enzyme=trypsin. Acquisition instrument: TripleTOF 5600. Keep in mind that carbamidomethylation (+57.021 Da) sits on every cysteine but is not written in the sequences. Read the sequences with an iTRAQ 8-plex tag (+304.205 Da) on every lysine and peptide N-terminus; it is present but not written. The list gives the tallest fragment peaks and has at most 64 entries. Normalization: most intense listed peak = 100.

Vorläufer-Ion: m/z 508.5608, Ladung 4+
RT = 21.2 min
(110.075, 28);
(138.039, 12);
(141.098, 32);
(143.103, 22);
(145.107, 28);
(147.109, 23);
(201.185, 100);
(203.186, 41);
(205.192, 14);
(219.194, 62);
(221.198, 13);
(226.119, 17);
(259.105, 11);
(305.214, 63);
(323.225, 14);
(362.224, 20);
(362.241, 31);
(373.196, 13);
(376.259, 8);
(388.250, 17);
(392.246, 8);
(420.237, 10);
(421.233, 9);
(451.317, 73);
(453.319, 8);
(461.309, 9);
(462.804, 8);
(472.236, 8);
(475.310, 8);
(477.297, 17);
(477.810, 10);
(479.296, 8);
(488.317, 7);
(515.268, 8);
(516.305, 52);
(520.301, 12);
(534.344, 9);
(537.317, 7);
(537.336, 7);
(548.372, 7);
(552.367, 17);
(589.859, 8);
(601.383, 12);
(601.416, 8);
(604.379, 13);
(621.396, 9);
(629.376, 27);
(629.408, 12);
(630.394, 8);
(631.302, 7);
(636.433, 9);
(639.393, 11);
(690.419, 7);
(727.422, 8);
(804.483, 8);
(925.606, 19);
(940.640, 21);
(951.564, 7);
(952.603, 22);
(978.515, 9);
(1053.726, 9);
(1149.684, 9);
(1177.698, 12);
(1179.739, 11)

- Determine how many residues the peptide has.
  Number of residues: 11.

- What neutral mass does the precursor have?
  Evaluating 4 × (m/z − 1.00728) gives 2030.214 Da.

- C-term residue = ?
  Lysine (K)

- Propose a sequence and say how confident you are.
  1. GPGLFSDIGKK 0.99

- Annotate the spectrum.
  y1 +K at 451.32, y3 +GK at 940.64, y4 +I at 1053.73, b1 +G at 362.24, b3 +PG at 516.31, b7 at 978.52, a3 at 488.32, tag ion at 305.21

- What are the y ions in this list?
  y1, y3 and y4.

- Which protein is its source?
  Mitochondrial outer membrane protein porin (Ahy_Scaffold1g106999, A0A444WU52), residues 4 to 14.

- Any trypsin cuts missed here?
  1: after K10.

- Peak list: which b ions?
  b1, b3 and b7.